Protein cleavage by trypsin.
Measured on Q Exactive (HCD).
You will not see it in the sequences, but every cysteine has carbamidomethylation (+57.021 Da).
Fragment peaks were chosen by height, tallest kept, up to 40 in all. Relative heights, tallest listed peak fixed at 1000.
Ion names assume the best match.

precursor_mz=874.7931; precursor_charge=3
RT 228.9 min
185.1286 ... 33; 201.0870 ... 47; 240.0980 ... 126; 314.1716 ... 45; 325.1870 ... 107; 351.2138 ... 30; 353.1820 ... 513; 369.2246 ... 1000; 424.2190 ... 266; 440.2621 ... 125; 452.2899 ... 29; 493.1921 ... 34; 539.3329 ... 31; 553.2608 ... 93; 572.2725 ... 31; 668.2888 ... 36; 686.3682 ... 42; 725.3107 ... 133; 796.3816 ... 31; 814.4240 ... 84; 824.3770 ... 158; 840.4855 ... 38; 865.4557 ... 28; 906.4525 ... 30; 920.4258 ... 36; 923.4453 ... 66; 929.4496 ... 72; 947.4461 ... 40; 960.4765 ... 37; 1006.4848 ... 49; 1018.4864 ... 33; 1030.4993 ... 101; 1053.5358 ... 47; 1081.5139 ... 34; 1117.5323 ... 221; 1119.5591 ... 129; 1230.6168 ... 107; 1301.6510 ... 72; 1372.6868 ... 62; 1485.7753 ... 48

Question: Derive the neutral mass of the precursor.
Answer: Multiplying (m/z − 1.00728) by 3 gives a neutral mass of 2621.357 Da.

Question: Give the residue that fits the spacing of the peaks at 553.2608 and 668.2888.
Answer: The match is aspartate (D): gap 115.0280, residue mass 115.0269.

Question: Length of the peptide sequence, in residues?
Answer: The peptide has 26 residues.

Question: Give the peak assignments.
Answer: 369.2246: y3 +PPR, 440.2621: y4 +A, 539.3329: y5 +V, 686.3682: y6 +M[Oxidation], 814.4240: y8 +GA, 929.4496: y9 +D, 1030.4993: y10 +T, 1117.5323: y11 +S, 1230.6168: y12 +I, 1301.6510: y13 +A, 1372.6868: y14 +A, 1485.7753: y15 +L, 240.0980: b2 +[Gln->pyro-Glu]-QQ, 353.1820: b3 +L, 424.2190: b4 +A, 553.2608: b5 +E, 668.2888: b6 +D, 725.3107: b7 +G, 824.3770: b8 +V, 923.4453: b9 +V, 351.2138: y3-H2O, 865.4557: y9-CH4SO, 1053.5358: y11-CH4SO, 1006.4848: b10-H2O, 1119.5591: b11-H2O, 325.1870: a3, 796.3816: a8, 185.1286: internal LA, 201.0870: internal AE, 314.1716: internal LAE

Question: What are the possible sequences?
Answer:
1. [Gln->pyro-Glu]-QQLAEDGVVTILAAISTDGAM[Oxidation]VAPPR 0.90

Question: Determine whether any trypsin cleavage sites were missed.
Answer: None.

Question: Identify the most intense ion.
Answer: The signal at m/z 369.2246 corresponds to y3, namely the last 3 residues (PPR), charge 1+.

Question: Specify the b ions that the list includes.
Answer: b2, b3, b4, b5, b6, b7, b8 and b9.